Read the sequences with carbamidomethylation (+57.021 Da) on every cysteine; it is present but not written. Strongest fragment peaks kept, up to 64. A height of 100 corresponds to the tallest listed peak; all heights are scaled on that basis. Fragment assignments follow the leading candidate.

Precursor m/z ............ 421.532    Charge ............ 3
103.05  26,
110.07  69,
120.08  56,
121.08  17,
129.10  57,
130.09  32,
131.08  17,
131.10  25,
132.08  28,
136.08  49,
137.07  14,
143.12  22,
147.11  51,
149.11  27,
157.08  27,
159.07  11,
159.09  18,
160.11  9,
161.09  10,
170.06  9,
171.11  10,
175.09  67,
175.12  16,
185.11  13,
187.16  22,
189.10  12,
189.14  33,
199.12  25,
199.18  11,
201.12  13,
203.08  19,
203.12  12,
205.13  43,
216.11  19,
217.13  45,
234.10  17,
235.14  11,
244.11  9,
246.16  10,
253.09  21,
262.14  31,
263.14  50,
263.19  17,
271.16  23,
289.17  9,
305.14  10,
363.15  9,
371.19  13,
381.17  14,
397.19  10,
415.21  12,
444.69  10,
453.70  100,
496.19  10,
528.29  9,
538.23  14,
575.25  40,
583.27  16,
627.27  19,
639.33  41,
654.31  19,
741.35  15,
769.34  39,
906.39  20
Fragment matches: y1 +K (147.11) | y2 +D (262.14) | y5 +GTY (583.27) | y6 +A (654.31) | y7 +D (769.34) | y8 +H (906.39) | y8²⁺ (453.70) | y10²⁺ +GW (575.25) | b2 +LG (171.11) | b5²⁺ +WHD (305.14) | y1-H2O (129.10) | y1-NH3 (130.09) | y8-H2O²⁺ (444.69) | y9-NH3²⁺ (538.23) | a2 (143.12) | int GWH (381.17) | int GWHD (496.19) | H immonium (110.07) | Y immonium (136.08) | W immonium (159.09)
Top candidate: LGWHDAGTYDK - 99%
Modified residues: none
Calculated mass: 1261.5728 Da
Explained intensity: 41%
Bond coverage: 8 of 10
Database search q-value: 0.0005
Protein match: L-ascorbate peroxidase (LOC112285230, A9U1S4)
Location: 120-130

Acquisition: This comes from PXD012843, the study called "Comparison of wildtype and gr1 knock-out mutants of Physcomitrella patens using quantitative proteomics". The sample was taken from Physcomitrium patens. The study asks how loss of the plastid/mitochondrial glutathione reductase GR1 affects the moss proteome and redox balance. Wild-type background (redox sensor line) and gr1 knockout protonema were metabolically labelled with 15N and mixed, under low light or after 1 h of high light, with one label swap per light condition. Experimental condition: material: protonema; treatment: low light; mixed genotypes: wild type background (plastid roGFP2 sensor line) and gr1 knockout. Enzyme used for proteolysis: trypsin. Spectra were recorded on Q Exactive using HCD fragmentation.